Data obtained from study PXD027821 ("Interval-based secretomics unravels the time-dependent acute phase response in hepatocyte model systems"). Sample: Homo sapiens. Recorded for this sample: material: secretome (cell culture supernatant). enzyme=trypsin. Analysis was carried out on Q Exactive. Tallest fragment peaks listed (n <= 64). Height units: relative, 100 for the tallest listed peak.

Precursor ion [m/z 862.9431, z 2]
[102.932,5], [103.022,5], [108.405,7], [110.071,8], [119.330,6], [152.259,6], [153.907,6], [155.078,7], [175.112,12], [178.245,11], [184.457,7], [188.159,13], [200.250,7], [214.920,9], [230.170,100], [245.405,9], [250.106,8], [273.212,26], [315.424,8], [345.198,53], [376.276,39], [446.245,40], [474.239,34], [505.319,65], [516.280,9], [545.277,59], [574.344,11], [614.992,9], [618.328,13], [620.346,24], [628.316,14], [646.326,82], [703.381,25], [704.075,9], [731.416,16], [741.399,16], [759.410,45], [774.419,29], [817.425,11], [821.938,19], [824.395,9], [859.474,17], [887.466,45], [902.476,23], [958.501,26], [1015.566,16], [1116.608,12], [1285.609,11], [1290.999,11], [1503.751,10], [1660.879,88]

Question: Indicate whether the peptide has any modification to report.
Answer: Yes, the peptide is modified: a TMT 6/10/11-plex tag on the N-terminus, oxidation on M8 and a TMT 6/10/11-plex tag on K11.

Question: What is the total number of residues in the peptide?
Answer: Number of residues: 11.

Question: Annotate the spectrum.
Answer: intact tag = 230.17, b(1) = 345.20, y(1) = 376.28, a(2) = 446.25, b(2) = 474.24, y(2) = 505.32, b(3) = 545.28, a(4) = 618.33, y(3) = 620.35, b(4)-H2O = 628.32, b(4) = 646.33, y(4)-CH4SO = 703.38, a(5) = 731.42, b(5)-H2O = 741.40, b(5) = 759.41, y(5)-CH4SO = 774.42, a(6) = 859.47, b(6) = 887.47, y(6)-CH4SO = 902.48, b(7) = 958.50, y(7)-CH4SO = 1015.57, y(8)-CH4SO = 1116.61, b(10)-CH4SO = 1285.61

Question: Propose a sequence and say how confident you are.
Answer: (tmt)-DEATLQAM(ox)DEK(tmt)
P(correct): 99%
Other contenders: none found